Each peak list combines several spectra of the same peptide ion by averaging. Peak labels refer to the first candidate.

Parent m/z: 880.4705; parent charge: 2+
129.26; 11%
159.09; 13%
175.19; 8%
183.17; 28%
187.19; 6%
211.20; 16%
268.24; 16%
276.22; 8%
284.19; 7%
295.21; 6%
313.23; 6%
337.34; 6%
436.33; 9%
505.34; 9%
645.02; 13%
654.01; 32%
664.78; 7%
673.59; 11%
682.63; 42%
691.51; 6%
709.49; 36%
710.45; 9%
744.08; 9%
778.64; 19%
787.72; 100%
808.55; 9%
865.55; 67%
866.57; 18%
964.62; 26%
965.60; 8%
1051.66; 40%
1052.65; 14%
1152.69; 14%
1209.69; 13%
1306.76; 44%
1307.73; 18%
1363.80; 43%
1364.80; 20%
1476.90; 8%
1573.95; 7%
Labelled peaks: 175.19: y1 +R, 276.22: y2 +T, 808.55: y7, 865.55: y8 +G, 964.62: y9 +V, 1051.66: y10 +S, 1152.69: y11 +T, 1209.69: y12 +G, 1306.76: y13 +P, 654.01: y13(2+), 1363.80: y14 +G, 682.63: y14(2+), 1476.90: y15 +L, 1573.95: y16 +P, 787.72: y16(2+), 187.19: b2 +SV, 284.19: b3 +P, 645.02: y13-18(2+), 673.59: y14-18(2+), 436.33: b5-18, 159.09: a2, 709.49: y6 or b8, 778.64: y16-18(2+) or b9-18, 866.57: y8 isotope, 965.60: y9 isotope, 1052.65: y10 isotope, 1307.73: y13 isotope, 1364.80: y14 isotope
Putative peptide: SVPLGPGTSVGVGNYVTR [confident, 99%]
Mods: none; Elemental formula: C77H126N22O25; Theoretical neutral mass: 1758.9264 Da; Share of listed intensity explained: 83%

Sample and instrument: The material is from Zea mays. These are HCD spectra. Low-resolution MS/MS; allow 0.5 m/z on fragment masses.